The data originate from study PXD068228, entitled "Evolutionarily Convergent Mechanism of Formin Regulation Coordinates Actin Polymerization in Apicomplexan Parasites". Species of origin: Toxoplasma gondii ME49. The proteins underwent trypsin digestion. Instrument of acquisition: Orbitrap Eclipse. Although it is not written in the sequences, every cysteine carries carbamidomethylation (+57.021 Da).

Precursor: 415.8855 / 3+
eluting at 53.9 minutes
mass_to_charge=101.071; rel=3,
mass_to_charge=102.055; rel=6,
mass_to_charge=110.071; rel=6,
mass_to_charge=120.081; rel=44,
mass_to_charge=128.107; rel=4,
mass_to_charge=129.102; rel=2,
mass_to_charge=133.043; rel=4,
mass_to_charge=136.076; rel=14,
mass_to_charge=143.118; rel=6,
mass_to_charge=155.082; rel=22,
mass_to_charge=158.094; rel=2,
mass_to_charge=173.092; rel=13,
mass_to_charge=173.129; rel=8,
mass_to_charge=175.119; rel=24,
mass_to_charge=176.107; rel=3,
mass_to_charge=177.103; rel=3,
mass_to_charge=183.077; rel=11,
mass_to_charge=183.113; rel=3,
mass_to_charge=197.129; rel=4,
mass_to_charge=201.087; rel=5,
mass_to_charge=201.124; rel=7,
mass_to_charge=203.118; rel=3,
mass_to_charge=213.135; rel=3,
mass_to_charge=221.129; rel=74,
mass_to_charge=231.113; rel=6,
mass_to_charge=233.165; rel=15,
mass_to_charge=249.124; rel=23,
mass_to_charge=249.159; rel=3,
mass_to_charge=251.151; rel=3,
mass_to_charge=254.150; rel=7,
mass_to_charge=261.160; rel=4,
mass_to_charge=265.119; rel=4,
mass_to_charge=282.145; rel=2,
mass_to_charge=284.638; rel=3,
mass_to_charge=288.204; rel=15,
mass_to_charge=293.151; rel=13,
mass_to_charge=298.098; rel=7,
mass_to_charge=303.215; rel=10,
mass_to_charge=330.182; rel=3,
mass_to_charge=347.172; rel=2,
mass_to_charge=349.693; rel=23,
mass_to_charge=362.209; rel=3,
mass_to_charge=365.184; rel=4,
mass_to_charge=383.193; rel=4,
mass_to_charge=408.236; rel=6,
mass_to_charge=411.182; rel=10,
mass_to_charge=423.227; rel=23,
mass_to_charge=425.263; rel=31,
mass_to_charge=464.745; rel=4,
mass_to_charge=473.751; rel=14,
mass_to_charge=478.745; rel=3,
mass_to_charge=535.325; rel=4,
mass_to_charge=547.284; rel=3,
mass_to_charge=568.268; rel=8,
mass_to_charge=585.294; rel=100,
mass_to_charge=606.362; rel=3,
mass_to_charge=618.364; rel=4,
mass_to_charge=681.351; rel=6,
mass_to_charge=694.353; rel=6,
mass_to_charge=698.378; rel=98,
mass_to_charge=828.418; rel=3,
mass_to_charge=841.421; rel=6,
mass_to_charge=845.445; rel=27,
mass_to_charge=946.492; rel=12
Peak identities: 175.119 -> y1 +R | 288.204 -> y2 +I | 425.263 -> y3 +H | 213.135 -> y3++ | 585.294 -> y4 +C | 293.151 -> y4++ | 698.378 -> y5 +L | 349.693 -> y5++ | 845.445 -> y6 +F | 423.227 -> y6++ | 946.492 -> y7 +T | 473.751 -> y7++ | 201.087 -> b2 +EA | 158.094 -> y1-NH3 | 408.236 -> y3-NH3 | 568.268 -> y4-NH3 | 284.638 -> y4-NH3++ | 681.351 -> y5-NH3 | 828.418 -> y6-NH3 | 464.745 -> y7-H2O++ | 183.077 -> b2-H2O | 282.145 -> b3-H2O | 383.193 -> b4-H2O | 102.055 -> a1 | 173.092 -> a2 | 173.129 -> int. VT-CO | 183.113 -> int. VT-H2O | 201.124 -> int. VT | 221.129 -> int. TF-CO | 231.113 -> int. TF-H2O | 233.165 -> int. FL-CO | 249.124 -> int. TF | 251.151 -> int. HI | 261.160 -> int. FL | 298.098 -> int. CH | 362.209 -> int. TFL | 411.182 -> int. LCH | 110.071 -> imm. H | 120.081 -> imm. F | 133.043 -> imm. C(cam)
Match: EAVTFLCHIR
Reliability: 0.99
PTMs: only the fixed ones; Molecular formula: C55H88N16O15S; Monoisotopic mass: 1244.6336 Da; Mass error: +0.9 ppm; Species: Toxoplasma gondii; Neutral mass: 1244.635 Da; Order not fixed by the main ion series: E1-A2